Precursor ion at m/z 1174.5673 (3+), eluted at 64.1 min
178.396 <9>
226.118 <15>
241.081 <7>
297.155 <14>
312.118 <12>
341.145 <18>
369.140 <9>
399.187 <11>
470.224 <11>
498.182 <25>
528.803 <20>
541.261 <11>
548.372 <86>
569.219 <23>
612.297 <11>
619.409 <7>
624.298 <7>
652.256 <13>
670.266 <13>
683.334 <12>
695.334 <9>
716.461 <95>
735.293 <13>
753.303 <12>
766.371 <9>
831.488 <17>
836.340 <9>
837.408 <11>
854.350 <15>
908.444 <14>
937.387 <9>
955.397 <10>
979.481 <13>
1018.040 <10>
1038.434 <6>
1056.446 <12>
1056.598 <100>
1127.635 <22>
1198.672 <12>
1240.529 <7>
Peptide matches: {"[Acetyl]-S[Phospho]EAGEATTTTTTTLPQAPTEAAAAAPQDPAPK[TMTpro]": 0.90}
Chemical formula: C140[13C]7H239N36[15N]2O59P
Error: +0.5 ppm
Bonds covered: 8 of 31
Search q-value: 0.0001
Organism: Homo sapiens
Observed mass: 3520.680 Da
Explained peaks:
548.37  y(2) +PK[TMTpro]
619.41  y(3) +A
716.46  y(4) +P
831.49  y(5) +D
1056.60  y(7) +PQ
528.80  y(7)++
1127.64  y(8) +A
1198.67  y(9) +A
1018.04  y(18)++
241.08  b(2)-H3PO4
312.12  b(3)-H3PO4
369.14  b(4)-H3PO4
498.18  b(5)-H3PO4
569.22  b(6)-H3PO4
670.27  b(7)-H3PO4
226.12  int PQ
297.16  int PQA
341.15  int PQD
399.19  int APTE
470.22  int PTEAA
541.26  int PTEAAA
624.30  int PQAPTE

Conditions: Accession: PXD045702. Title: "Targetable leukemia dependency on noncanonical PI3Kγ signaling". The origin of the sample is Homo sapiens. Sample conditions: extract: phosphopeptide enrichment (Fe-NTA). The sample was digested using trypsin. Mass spectrometer Orbitrap Fusion Lumos, fragmentation HCD.